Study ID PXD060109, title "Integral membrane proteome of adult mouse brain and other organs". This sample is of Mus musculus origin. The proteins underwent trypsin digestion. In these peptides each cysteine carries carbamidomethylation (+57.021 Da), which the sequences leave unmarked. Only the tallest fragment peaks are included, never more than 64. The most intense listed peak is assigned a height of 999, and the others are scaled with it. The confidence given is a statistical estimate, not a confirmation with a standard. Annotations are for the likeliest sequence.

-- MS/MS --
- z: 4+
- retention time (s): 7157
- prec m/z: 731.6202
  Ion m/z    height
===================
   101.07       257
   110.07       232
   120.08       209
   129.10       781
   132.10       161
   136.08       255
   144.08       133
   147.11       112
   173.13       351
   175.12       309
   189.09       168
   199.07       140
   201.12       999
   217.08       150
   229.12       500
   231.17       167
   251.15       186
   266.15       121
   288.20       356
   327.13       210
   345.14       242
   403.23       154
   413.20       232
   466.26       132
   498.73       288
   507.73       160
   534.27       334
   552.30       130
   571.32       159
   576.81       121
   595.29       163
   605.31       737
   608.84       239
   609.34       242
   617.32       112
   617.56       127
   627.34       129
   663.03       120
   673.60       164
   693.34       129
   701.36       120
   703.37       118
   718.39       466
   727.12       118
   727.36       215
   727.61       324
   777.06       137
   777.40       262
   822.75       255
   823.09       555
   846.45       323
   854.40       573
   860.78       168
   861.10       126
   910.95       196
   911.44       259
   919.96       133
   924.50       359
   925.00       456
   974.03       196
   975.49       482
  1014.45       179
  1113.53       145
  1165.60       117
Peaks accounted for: 175.12 is y1, 403.23 is y3, 534.27 is y4, 605.31 is y5, 718.39 is y6, 846.45 is y7, 975.49 is y8, 552.30 is y9 2+, 608.84 is y10 2+, 777.06 is y20 3+, 822.75 is y21 3+, 217.08 is b2, 345.14 is b3, 595.29 is b5, 854.40 is b15 2+, 910.95 is b16 2+, 693.34 is b18 3+, 701.36 is y6-NH3, 199.07 is b2-H2O, 327.13 is b3-H2O, 189.09 is a2, 727.12 is precursor-H2O 4+, 727.36 is precursor-NH3 4+, 101.07 is Imm-Q, 110.07 is Imm-H, 609.34 is y10 2+ iso1, 727.61 is precursor-NH3 4+ iso1, 777.40 is y20 3+ iso1, 823.09 is y21 3+ iso1
Assignment: DTQLHLDDALRGQEDLKEQLAMVER
Match confidence: 99%
Monoisotopic mass: 2922.4505 Da | Backbone bonds with an ion: 13 of 24 | Order not fixed by the main ion series: D1-T2, L6-D15, V23-E24